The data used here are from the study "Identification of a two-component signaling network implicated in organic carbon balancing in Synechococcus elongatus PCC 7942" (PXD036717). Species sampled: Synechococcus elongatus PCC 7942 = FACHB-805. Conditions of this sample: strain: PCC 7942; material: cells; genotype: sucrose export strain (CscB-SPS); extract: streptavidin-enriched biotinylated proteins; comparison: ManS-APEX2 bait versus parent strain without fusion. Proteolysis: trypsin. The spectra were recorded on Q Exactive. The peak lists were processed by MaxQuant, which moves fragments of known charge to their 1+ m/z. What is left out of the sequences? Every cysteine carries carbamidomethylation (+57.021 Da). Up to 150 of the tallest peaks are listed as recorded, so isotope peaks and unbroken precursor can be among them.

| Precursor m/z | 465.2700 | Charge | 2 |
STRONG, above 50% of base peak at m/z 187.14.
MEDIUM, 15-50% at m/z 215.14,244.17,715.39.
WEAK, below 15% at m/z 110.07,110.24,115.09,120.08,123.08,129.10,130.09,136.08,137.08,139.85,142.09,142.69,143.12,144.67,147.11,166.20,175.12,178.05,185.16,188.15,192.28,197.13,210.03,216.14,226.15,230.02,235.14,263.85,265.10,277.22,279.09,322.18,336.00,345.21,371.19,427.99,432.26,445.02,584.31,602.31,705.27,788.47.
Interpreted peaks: a2 187.14, y6 715.39, y2 244.17, b2 215.14, y1-H2O 129.10, a2 isotope 188.15, y5 602.31, y1 147.11, y3 345.21, y5-H2O 584.31, y1-NH3 130.09, y2-H2O 226.15, b2 isotope 216.14, int IEQ 371.19, b2-H2O 197.13
Peptide candidates:
- TLIEQTPK, 99%
Mass error: +2.7 ppm; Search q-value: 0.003; Protein's organism: Synechococcus elongatus; Order taken from the database: T1-L2, E4-Q5